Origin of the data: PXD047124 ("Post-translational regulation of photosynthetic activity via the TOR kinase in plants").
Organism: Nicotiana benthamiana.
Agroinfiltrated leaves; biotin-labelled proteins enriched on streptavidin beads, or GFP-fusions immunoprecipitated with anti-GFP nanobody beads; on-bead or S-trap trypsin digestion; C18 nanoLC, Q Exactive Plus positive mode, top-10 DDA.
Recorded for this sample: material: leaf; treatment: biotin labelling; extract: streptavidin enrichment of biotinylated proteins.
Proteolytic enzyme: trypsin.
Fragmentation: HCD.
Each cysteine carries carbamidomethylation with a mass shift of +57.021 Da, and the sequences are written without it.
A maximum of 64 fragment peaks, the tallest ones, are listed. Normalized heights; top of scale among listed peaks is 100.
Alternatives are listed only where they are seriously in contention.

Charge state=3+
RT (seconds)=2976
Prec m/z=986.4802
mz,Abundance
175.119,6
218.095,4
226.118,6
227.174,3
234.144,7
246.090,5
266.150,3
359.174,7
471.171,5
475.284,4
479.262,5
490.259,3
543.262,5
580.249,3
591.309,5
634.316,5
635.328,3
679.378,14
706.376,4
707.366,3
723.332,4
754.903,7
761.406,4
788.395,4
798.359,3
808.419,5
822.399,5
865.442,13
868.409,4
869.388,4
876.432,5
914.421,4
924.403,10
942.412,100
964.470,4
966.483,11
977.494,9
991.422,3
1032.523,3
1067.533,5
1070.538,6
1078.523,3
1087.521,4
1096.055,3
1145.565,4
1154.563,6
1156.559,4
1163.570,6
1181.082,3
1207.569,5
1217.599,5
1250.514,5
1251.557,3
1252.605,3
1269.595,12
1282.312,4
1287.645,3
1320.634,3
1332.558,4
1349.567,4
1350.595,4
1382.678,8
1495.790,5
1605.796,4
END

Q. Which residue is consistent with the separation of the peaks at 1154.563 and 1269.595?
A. Measured gap 115.032 versus residue mass 115.027: a match to aspartate (D).

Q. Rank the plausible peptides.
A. NMITGTSQADCAVLIIDSTTGGFEAGISK
Confidence: 99%

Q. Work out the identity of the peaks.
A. a2 = 218.095 | y2 = 234.144 | b2 = 246.090 | b3 = 359.174 | y5 = 475.284 | y8 = 808.419 | y9 = 865.442 | y10 = 966.483 | y11 = 1067.533 | y12 = 1154.563 | b12 = 1250.514 | y13 = 1269.595 | b13-NH3 = 1332.558 | b13 = 1349.567 | y14 = 1382.678

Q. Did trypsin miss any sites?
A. No missed sites.

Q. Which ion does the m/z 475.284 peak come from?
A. m/z 475.284 represents y5, namely the last 5 residues (AGISK), charge 1+.

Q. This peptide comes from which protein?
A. Elongation factor 1-alpha (P43643, Nicotiana tabacum), residues 101 to 129; number of other genes with the same peptide: 8.

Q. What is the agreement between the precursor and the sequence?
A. Error +1.0 ppm vs. calculated m/z 986.4792.